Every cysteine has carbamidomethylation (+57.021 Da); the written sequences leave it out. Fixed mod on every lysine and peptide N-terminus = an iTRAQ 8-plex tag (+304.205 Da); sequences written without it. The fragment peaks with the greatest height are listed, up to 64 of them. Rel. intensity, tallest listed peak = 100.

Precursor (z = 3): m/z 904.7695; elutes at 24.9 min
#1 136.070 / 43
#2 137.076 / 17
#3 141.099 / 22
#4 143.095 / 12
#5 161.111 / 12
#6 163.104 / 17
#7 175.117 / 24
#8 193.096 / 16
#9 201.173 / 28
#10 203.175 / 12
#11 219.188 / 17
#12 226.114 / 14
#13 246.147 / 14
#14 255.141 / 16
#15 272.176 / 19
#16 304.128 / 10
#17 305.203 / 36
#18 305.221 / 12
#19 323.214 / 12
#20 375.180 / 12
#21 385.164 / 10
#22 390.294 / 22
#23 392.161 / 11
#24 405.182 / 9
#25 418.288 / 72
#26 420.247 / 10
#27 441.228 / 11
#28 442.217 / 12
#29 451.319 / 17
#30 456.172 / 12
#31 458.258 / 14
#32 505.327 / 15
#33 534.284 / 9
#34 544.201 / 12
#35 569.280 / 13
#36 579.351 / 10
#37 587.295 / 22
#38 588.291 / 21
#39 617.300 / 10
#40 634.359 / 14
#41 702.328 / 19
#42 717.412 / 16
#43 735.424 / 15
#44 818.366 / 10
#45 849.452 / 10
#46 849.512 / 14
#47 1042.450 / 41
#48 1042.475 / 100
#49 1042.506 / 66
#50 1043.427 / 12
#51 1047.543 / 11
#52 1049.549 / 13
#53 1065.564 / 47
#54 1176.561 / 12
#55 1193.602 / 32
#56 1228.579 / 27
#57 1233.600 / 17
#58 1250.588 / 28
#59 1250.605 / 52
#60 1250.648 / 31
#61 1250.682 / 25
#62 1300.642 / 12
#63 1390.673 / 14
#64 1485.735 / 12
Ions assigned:
  175.12 y1 +R
  272.18 y2 +P
  458.26 y3 +W
  587.30 y4 +E
  702.33 y5 +D
  1042.45 y8 +PQD
  1228.58 y10 +SV
  418.29 b1 +I
  505.33 b2 +S
  634.36 b3 +E
  735.42 b4 +T
  849.45 b5 +N
  1193.60 b8 +TDQ
  1250.61 b9 +G
  255.14 y2-NH3
  441.23 y3-NH3
  569.28 y4-H2O
  717.41 b4-H2O
  1047.54 b7-H2O
  1176.56 b8-NH3
  1233.60 b9-NH3
  390.29 a1
  456.17 internal PQDD
Likeliest peptide: ISETNTDQGYASVPQDDEWPR
Probability correct: 99%
Not ruled out: none
Modifications: only the fixed ones; Molecular formula: C109[13C]7H174N31[15N]O43; Precursor error: +9.2 ppm; Bond coverage: 14 of 20; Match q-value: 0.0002; Protein: GBF-interacting protein 1 N-terminal domain-containing protein (Ahy_B04g069756, A0A444ZDI8); Position in protein: 241-261; Order taken from the database: T6-Q8, Y10-A11, S12-V13, P14-D16

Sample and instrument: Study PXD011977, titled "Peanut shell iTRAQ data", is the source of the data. The sample derives from Arachis hypogaea. Recorded for this sample: run type: fraction series; material: shell; extract: high-pH reversed-phase peptide fraction; itraq channels: mixed treatment conditions. The proteins were cleaved with trypsin. The mass spectrometer used for acquisition was TripleTOF 5600.